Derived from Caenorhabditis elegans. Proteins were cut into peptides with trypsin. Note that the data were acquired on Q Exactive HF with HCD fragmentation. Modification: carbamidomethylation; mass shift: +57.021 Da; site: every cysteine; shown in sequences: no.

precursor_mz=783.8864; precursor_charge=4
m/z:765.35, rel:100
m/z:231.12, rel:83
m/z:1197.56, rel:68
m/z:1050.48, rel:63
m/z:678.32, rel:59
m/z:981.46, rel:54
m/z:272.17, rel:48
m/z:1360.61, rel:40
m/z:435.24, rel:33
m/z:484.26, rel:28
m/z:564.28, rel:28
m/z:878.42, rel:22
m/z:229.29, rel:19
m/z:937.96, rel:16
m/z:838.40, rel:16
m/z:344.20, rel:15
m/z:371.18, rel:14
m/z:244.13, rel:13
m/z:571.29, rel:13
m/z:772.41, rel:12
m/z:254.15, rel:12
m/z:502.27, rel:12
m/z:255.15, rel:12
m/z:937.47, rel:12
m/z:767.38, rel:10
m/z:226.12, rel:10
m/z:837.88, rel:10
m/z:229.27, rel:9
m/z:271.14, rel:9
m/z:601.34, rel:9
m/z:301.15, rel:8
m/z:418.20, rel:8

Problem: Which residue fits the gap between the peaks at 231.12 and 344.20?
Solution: Measured gap 113.08 versus residue mass 113.08: a match to leucine or isoleucine (L/I).

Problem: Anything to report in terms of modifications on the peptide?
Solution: No, nothing to report.

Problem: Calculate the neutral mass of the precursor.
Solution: The value is 3131.516 Da, the product of (m/z − 1.00728) and 4.

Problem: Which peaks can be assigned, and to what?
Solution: 272.17: y2 +PR, 435.24: y3 +Y, 564.28: y4 +E, 678.32: y5 +N, 765.35: y6 +S, 878.42: y7 +L, 1050.48: y9 +GD, 1197.56: y10 +F, 1360.61: y11 +Y, 837.88: y14 2+ +ADK, 937.96: y16 2+ +SL, 981.46: y17 2+ +S, 231.12: b2 +MV, 344.20: b3 +L, 502.27: b5 +SA, 601.34: b6 +V, 772.41: b9 +GGG, 255.15: y2-NH3, 418.20: y3-NH3, 484.26: b5-H2O, 244.13: int. DK, 271.14: int. VGGG, 301.15: int. VSN

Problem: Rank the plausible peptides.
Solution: MVLSAVGGGVSNVSSLADKYFGDLSNEYPR, probability 0.99